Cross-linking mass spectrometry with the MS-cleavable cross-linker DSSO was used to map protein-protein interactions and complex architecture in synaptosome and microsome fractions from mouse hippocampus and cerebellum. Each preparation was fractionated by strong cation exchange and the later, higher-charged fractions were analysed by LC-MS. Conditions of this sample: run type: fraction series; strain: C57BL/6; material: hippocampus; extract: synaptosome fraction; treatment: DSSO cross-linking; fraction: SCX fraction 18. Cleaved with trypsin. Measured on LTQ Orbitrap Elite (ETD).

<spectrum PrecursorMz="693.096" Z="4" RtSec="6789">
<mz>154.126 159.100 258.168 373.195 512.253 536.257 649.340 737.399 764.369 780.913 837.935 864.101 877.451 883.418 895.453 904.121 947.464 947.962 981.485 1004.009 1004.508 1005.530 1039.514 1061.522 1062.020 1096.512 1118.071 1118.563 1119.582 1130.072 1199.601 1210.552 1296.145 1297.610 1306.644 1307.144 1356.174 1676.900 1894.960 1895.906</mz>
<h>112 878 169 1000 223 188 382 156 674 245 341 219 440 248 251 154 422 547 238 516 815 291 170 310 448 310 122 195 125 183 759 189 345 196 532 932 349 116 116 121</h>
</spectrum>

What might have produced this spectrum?
YYPASPWVDNSRTPNKIDLYDVR
Match confidence: near certain, 99%

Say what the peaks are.
z3 = 373.20; c22^2+ isotope = 1307.14; z1 = 159.10; c17^2+ isotope = 1004.51; c20^2+ = 1199.60; z6 = 764.37; c16^2+ isotope = 947.96; c22^2+ = 1306.64; c17^2+ = 1004.01; c18^2+ isotope = 1062.02; z7 = 877.45; c16^2+ = 947.46; z5 = 649.34; z14^2+ = 837.94; c18^2+ = 1061.52; c9 = 1096.51; z15^2+ = 895.45; c15^2+ = 883.42; z13^2+ = 780.91; c8 = 981.49; c4 = 512.25; z22^3+ = 864.10; c19^2+ isotope = 1118.56; c10 = 1210.55; z4 = 536.26; z19^2+ = 1130.07; z2 = 258.17; z12^2+ = 737.40; z9 = 1119.58; c19^2+ = 1118.07

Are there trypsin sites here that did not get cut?
2, after R12 and K16.

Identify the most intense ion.
m/z 373.195, ion z3, the last 3 residues (DVR), charge 1+.